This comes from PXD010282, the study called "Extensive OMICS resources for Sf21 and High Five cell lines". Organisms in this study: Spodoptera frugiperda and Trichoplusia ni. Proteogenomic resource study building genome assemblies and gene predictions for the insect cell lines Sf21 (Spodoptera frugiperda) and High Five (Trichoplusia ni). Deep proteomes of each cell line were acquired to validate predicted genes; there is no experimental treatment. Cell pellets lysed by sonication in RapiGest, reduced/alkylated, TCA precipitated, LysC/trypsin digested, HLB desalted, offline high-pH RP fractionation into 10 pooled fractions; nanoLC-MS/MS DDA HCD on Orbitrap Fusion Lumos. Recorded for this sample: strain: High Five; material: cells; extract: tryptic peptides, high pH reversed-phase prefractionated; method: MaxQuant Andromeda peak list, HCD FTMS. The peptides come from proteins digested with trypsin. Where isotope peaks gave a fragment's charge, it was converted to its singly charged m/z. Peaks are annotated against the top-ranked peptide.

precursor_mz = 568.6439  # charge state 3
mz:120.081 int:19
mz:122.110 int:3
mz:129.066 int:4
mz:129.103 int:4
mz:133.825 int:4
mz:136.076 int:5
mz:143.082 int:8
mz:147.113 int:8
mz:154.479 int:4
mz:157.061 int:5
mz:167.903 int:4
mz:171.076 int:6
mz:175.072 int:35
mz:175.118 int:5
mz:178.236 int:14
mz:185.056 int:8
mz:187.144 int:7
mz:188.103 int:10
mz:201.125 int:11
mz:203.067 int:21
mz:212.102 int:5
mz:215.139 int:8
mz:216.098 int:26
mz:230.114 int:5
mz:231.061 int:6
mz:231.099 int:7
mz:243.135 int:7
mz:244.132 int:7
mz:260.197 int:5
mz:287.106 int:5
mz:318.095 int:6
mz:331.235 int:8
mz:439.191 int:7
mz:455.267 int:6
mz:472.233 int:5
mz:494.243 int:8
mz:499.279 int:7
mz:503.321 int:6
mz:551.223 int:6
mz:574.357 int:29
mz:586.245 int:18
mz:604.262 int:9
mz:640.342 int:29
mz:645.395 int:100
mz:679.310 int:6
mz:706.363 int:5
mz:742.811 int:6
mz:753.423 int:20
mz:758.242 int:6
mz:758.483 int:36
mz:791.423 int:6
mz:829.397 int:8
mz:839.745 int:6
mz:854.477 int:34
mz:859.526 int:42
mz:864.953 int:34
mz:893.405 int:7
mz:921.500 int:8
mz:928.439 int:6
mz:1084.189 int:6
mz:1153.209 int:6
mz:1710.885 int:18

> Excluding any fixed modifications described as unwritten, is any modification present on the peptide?
No, nothing to report.

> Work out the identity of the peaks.
147.11 [y1 +K]; 260.20 [y2 +L]; 331.24 [y3 +A]; 503.32 [y5 +TA]; 574.36 [y6 +A]; 645.40 [y7 +A]; 758.48 [y8 +I]; 859.53 [y9 +T]; 216.10 [b2 +NT]; 604.26 [b6]; 129.10 [y1-H2O]; 586.25 [b6-H2O]; 928.44 [b9-H2O]; 188.10 [a2]; 244.13 [AAT internal]

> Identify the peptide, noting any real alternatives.
1. NTSATELQTIAATAALK: very strong, 99%

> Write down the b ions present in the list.
b2 and b6.

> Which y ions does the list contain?
y1, y2, y3, y5, y6, y7, y8 and y9.

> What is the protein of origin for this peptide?
3-ketoacyl-CoA thiolase, mitochondrial (LOC113502224, A0A7E5WFP5, Trichoplusia ni), residues 27 to 43.